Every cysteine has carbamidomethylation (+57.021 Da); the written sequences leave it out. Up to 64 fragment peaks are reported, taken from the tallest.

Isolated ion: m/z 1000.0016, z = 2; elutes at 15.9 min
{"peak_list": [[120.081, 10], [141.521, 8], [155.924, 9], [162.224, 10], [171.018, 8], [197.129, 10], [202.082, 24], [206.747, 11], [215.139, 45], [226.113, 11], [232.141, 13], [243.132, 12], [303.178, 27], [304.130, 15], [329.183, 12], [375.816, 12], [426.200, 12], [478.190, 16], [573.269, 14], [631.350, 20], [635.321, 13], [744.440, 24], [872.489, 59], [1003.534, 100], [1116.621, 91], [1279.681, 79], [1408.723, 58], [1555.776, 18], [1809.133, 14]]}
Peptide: EISNFEYLMQLNTIAGR
Assignment confidence: 99%
Mods: none; Molecular formula: C88H139N23O28S; Monoisotopic mass: 1997.9881 Da; Precursor mass error: +0.3 ppm; Matched intensity: 84%; Precursor neutral mass: 1997.989 Da; Order not fixed by the main ion series: E1-I2, S3-N4, N12-I14, G16-R17
Matched peaks: y9+ (1003.534), y10+ (1116.621), y11+ (1279.681), y8+ (872.489), y12+ (1408.723), a2+ (215.139), y3+ (303.178), internal-SN (202.082), y7+ (744.440), y6+ (631.350), y13+ (1555.776), internal-SNFE (478.190), b5-H2O+ (573.269), y2+ (232.141), b4-H2O+ (426.200), internal-LNT (329.183), b2+ (243.132), immonium F (120.081)

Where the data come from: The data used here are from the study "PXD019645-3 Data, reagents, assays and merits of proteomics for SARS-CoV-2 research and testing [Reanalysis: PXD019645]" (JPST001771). Conditions of this sample: material: cells. Proteolysis was carried out with trypsin. What were the spectra measured on? Orbitrap Fusion Lumos.